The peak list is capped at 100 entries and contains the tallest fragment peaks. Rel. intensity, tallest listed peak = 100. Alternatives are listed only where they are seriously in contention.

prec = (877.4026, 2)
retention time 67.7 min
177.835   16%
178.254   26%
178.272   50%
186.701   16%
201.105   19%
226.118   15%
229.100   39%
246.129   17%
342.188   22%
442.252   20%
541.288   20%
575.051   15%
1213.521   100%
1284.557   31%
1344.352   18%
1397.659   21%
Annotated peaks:
1213.521	y_10
1284.557	y_11 +A
226.118	b_3 +GAP
201.105	int PM-CO
229.100	int PM
Sequence: GAPMLAPENTMMSFEK
Estimated confidence: fairly confident
Modified residues: none
Calculated monoisotopic mass: 1752.7885 Da
Error: +1.2 ppm
Backbone bonds with an ion: 3 of 15
Protein match: Glycerophosphodiester phosphodiesterase domain-containing protein 4 (Gdpd4, Q3TT99)
Residues: 283-298
Species: Mus musculus
Neutral mass: 1752.791 Da
Order not fixed by the main ion series: G1-P3, M4-L5, P7-K16

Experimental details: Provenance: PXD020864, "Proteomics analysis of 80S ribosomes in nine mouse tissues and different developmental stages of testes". The sample derives from Mus musculus. Experimental condition: material: testis; time: adult; extract: 80S ribosome (monosome) proteins. Cleavage enzyme: trypsin. Spectra were acquired by HCD fragmentation; the instrument was Orbitrap Fusion Lumos.